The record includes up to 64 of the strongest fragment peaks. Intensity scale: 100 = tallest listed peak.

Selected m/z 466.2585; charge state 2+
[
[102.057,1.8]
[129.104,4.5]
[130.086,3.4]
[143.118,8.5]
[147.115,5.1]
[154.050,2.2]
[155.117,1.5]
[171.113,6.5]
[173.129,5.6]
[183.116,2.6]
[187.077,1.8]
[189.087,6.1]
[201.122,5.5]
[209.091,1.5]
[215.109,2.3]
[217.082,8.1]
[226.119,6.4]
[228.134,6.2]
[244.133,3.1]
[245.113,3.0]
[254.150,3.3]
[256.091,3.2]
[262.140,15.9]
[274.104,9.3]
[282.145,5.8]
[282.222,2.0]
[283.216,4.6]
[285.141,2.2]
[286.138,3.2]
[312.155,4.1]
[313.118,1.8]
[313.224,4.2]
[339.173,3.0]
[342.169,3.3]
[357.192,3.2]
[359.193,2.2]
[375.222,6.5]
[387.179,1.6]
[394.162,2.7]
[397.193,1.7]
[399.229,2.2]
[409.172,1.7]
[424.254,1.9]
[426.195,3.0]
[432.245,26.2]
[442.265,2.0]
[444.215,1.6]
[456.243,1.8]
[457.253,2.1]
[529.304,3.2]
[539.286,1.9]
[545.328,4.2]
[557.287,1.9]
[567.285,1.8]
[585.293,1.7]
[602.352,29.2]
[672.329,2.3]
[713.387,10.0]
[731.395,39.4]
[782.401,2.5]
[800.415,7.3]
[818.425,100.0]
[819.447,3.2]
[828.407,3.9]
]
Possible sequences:
1. ISEGLGLDK, probability 0.99
Modified residues: none | Formula: C40H70N10O15 | Monoisotopic mass: 930.5022 Da | Matched intensity: 78% | Backbone bonds with an ion: 8 of 8 | Stretches of unproven order: none
Fragment ions: 130.09 y1-NH3, 143.12 int. GL-CO, 147.12 y1, 171.11 int. GL, 173.13 a2, 183.12 b2-H2O, 189.09 int. SE-CO, 201.12 b2, 217.08 int. SE, 228.13 int. GLG, 244.13 y2-H2O, 245.11 y2-NH3, 256.09 int. SEG-H2O, 262.14 y2, 274.10 int. SEG, 286.14 int. GLD, 312.16 b3-H2O, 357.19 y7-H2O++, 375.22 y3, 432.25 y4, 457.25 prec-H2O++, 539.29 b6-H2O, 545.33 y5, 557.29 b6, 602.35 y6, 713.39 y7-H2O, 731.40 y7, 800.42 y8-H2O, 818.43 y8

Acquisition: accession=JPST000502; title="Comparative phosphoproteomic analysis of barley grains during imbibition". Experimental condition: organism: Hordeum vulgare; strain: Golden Promise; material: embryo; extract: phosphopeptide enrichment (HAMMOC, titania). Digestion of the proteins employed trypsin. For these measurements the instrument was TripleTOF 5600.